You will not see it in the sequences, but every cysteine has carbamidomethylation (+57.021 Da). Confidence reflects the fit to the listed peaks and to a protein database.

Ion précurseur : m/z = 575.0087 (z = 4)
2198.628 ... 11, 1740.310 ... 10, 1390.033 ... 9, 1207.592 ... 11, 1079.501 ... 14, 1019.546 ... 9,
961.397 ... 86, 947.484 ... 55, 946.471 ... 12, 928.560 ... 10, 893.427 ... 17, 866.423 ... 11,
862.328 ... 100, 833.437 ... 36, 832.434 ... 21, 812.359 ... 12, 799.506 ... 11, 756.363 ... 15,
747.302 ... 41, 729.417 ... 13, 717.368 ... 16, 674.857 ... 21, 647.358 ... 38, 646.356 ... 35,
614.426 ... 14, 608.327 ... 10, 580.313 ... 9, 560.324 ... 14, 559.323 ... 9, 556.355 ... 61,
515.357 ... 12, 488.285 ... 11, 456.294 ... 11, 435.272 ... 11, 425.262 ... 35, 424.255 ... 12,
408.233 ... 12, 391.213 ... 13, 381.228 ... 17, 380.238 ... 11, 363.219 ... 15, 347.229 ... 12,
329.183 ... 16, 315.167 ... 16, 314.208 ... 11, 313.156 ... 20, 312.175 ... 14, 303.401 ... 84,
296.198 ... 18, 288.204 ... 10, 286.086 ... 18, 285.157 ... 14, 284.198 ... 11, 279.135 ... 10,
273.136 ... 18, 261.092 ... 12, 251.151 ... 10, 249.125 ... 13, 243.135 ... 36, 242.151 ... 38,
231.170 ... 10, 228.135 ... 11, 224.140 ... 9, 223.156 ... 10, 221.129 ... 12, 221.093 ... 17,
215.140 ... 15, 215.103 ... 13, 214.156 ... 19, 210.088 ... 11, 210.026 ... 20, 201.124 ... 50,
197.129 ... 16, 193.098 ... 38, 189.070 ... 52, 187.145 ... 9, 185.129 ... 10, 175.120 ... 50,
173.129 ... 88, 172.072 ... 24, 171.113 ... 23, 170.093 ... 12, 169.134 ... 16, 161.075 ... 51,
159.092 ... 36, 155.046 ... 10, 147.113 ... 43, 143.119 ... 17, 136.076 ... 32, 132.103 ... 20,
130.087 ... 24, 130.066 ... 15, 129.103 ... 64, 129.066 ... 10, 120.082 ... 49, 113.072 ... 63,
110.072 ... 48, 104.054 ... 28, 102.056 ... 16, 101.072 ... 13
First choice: LGNMEEDDWKWHMYDTVK
Probability correct: 90%
Alternative assignments: none
Formula: C102H145N25O32S2 | Species: Drosophila melanogaster | Measured neutral mass: 2296.006 Da | Peptide ends: one end was not made by the enzyme | Order not shown by the fragments: L1-G2, M4-W9, M13-D15, T16-V17
Peak annotations:
imm E 102.056
imm M 104.054
imm H 110.072
y1-H2O 129.103
y1-NH3 130.087
imm Y 136.076
a2 143.119
y1 147.113
imm W 159.092
b2 171.113
b3 285.157
y3 347.229
y6 756.363
y7 893.427
y8 1079.501
y9 1207.592

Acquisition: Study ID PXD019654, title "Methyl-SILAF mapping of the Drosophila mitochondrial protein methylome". Organism of origin: Drosophila melanogaster. Peptides were produced with trypsin as the protease. The experiment used HCD for fragmentation.